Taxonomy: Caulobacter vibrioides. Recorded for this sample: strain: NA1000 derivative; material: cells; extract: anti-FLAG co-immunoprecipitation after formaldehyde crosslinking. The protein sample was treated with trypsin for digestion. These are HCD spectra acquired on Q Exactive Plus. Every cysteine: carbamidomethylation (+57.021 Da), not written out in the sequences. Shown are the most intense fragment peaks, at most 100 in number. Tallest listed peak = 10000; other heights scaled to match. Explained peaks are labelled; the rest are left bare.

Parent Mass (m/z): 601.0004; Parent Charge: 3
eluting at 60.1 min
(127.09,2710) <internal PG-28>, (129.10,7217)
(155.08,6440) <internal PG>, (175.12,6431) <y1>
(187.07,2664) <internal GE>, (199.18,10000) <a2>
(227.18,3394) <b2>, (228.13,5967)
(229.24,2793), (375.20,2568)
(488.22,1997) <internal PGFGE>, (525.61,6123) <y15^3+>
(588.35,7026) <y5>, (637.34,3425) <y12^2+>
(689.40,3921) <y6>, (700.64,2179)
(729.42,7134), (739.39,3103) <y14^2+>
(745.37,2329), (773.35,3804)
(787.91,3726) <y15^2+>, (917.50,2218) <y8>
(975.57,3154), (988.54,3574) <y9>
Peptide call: LLPGFGEVADLTGLKDR - secure
Formula: C81H133N21O25
Precursor error: +0.7 ppm
Intensity explained: 64%
Organism: Caulobacter vibrioides
Neutral mass: 1799.979 Da